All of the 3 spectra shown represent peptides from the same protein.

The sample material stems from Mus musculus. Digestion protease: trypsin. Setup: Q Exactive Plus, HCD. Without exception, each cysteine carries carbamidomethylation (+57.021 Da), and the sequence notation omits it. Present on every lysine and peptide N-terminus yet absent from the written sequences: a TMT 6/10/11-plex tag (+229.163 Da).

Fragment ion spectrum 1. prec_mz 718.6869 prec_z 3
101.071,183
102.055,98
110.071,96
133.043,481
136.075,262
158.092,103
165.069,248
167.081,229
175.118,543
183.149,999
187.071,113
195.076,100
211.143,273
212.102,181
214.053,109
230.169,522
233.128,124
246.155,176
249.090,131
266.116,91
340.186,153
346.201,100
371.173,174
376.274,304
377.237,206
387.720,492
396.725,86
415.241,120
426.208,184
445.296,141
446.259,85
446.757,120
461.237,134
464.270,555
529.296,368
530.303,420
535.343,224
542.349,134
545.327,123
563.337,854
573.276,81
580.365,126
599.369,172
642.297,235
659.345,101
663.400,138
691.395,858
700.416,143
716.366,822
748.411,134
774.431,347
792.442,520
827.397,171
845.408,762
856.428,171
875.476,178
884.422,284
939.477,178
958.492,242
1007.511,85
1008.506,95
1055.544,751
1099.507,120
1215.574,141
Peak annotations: y1 at 175.118, y2 at 246.155, y5 at 530.303, y6 at 659.345, y7 at 716.366, y8 at 845.408, y9 at 958.492, y10 at 1055.544, y11 at 1215.574, b1 at 377.237, b2 at 464.270, b3 at 563.337, b4 at 691.395, b5 at 792.442, b6 at 939.477, b7 at 1099.507, y1-NH3 at 158.092, y8-H2O at 827.397, b2-H2O at 446.259, b3-H2O at 545.327, b5-H2O at 774.431, b6-CH4SO at 875.476, a3 at 535.343, a4 at 663.400, int. PI-CO at 183.149, int. EG at 187.071, int. PI at 211.143, int. TM[Oxidation] at 249.090, int. PIE at 340.186, int. CPI at 371.173, Q immonium at 101.071, E immonium at 102.055, C(cam) immonium at 133.043, cleaved tag at 230.169
Peptide: FSVQTM[Oxidation]CPIEGEGNIAR (high)

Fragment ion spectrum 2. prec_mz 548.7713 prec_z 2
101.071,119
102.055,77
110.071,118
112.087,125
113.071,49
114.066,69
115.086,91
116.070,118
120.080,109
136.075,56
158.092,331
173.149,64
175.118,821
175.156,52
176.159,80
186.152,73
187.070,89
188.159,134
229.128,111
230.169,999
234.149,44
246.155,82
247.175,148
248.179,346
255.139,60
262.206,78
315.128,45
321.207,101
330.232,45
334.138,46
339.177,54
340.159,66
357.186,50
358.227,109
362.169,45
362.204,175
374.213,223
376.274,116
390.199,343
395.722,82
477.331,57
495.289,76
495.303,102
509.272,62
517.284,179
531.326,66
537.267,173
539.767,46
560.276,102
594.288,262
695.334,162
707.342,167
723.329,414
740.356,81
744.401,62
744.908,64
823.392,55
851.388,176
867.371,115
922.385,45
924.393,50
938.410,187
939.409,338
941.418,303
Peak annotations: y1 at 175.118, y2 at 246.155, y3 at 374.213, y5 at 560.276, y6 at 707.342, b1 at 390.199, b2 at 537.267, b3 at 594.288, b4 at 723.329, b5 at 851.388, y1-NH3 at 158.092, y2-NH3 at 229.128, y3-NH3 at 357.186, a1 at 362.204, a2 at 509.272, a4 at 695.334, a5 at 823.392, precursor-H2O^2 at 539.767, int. GEQ at 315.128, int. FGE at 334.138, Q immonium at 101.071, E immonium at 102.055, R-NH3 immonium at 112.087, F immonium at 120.080, cleaved tag at 230.169
Peptide: CFGEQAR (high)

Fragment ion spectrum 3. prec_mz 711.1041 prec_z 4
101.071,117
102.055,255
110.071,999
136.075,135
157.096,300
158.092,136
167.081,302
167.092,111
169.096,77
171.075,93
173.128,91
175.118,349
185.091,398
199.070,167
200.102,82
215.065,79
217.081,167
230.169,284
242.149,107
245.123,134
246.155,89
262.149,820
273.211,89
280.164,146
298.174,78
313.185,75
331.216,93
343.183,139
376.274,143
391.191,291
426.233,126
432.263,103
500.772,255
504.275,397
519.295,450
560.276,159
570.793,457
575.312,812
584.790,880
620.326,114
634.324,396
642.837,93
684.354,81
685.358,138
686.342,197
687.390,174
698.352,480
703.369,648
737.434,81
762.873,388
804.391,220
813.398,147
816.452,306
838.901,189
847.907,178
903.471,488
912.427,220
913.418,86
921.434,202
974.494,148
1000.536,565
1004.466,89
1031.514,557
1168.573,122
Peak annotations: y1 at 175.118, y2 at 262.149, y3 at 391.191, y4 at 504.275, y5 at 575.312, y6 at 703.369, y7 at 816.452, y9 at 1000.536, y9^2 at 500.772, b1 at 331.216, b2 at 432.263, b3 at 519.295, b5 at 687.390, b8 at 974.494, b9 at 1031.514, b10 at 1168.573, b10^2 at 584.790, b11^2 at 634.324, b12^2 at 698.352, b13^2 at 762.873, b14^2 at 813.398, b16^2 at 921.434, y1-NH3 at 158.092, y2-NH3 at 245.123, y6-H2O at 685.358, y6-NH3 at 686.342, y6-H2O^2 at 343.183, b14-H2O^2 at 804.391, b15-H2O^2 at 847.907, b16-H2O^2 at 912.427, b18-H2O^2 at 1004.466, int. SP-CO at 157.096, int. SP-H2O at 167.081, int. PA at 169.096, int. SP at 185.091, int. TD-H2O at 199.070, int. QA at 200.102, int. TD at 217.081, int. LQ at 242.149, int. PSL-H2O at 280.164, int. PSL at 298.174, int. LQA at 313.185, int. PSLQ at 426.233, Q immonium at 101.071, E immonium at 102.055, H immonium at 110.071, cleaved tag at 230.169
Peptide: TTSPATDAGHVQETSEPSLQALESR (high)

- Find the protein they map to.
  Aminoacyl tRNA synthase complex-interacting multifunctional protein 2 (Aimp2, Q8R010).

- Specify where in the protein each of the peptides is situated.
  TTSPATDAGHVQETSEPSLQALESR (34-58), CFGEQAR (168-174), FSVQTMCPIEGEGNIAR (199-215).

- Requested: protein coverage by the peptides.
  covered=49; length=320 residues; coverage=15%